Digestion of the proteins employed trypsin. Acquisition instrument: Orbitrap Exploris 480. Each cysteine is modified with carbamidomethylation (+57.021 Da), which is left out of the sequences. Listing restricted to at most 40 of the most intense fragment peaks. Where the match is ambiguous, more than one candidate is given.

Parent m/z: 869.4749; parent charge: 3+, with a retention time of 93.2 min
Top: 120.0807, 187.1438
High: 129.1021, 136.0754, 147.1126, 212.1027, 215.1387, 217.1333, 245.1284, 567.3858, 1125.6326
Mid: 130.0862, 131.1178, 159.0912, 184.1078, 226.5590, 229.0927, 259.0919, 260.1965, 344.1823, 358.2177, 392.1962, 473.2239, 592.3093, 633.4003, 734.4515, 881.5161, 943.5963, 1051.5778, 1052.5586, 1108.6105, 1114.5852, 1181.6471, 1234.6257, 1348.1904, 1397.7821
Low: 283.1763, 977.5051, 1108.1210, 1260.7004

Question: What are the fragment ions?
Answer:
* 147.1126 = y1 +K
* 260.1965 = y2 +I
* 187.1438 = y3++ +I
* 633.4003 = y5 +PY
* 734.4515 = y6 +T
* 881.5161 = y7 +F
* 1125.6326 = y9 +PF
* 1051.5778 = y18++
* 1108.1210 = y19++ +L
* 245.1284 = b2 +FP
* 392.1962 = b3 +F
* 592.3093 = b5 +LS
* 1181.6471 = b10
* 129.1021 = y1-H2O
* 130.0862 = y1-NH3
* 1108.6105 = y9-NH3
* 217.1333 = a2
* 283.1763 = int(GKP)
* 120.0807 = Imm-F
* 136.0754 = Imm-Y

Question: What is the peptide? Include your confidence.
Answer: {"FPFLSANIYKDGKPFFTPYIIK": 0.99}

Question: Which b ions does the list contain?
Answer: b2, b3, b5 and b10.

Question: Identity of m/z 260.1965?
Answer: The peak at m/z 260.1965 belongs to y2, i.e. the last 2 residues (IK), charge 1+.